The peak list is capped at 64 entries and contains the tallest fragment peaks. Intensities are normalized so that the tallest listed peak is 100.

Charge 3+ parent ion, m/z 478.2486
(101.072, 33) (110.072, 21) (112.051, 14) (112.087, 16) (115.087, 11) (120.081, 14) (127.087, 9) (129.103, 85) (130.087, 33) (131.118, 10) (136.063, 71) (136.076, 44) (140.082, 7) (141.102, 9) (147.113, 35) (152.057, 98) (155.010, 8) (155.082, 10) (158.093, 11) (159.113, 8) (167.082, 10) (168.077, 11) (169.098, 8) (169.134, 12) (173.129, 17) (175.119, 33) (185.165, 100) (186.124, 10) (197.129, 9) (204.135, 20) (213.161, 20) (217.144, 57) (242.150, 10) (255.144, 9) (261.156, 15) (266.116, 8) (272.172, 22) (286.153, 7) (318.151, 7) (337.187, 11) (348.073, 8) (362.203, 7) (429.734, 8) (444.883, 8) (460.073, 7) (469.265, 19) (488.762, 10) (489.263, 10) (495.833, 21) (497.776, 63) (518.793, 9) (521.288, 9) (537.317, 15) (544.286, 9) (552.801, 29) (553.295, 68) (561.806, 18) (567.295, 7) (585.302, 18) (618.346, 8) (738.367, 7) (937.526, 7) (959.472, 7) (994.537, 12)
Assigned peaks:
ion	m/z
a2	185.165
y1-H2O	129.103
y11-H3PO4^2	497.776
y1	147.113
y1-NH3	130.087
immonium Q	101.072
b2	213.161
y2	204.135
y10-H3PO4^2	469.265
y12-H3PO4^2	561.806
y7-H3PO4	585.302
immonium R-NH3	112.087
y3	261.156
y11-H3PO4	994.537
y2-H2O	186.124
y13-H3PO4^2	618.346
y10-H3PO4	937.526
y4	362.203
Top candidate: VLQGPVRPGS(+79.97)TGGK - highly likely, 95% / VLQGPVRPGST(+79.97)GGK - less likely, 5%
Molecular formula: C58H102N19O21P | Theoretical neutral mass: 1431.7235 Da | Error: +0.3 ppm | Share of listed intensity explained: 39% | Precursor neutral mass: 1431.724 Da

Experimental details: The analysed material came from Neurospora crassa. The sample: strain: FGSC 2489; genotype: wild type; medium: Vogel's salts, pre-grown on 2% sucrose; treatment: D-xylose; dose: 2 mM; time: 2 minute; extract: IMAC phosphopeptide enrichment. Mass spectrometer used: Q Exactive.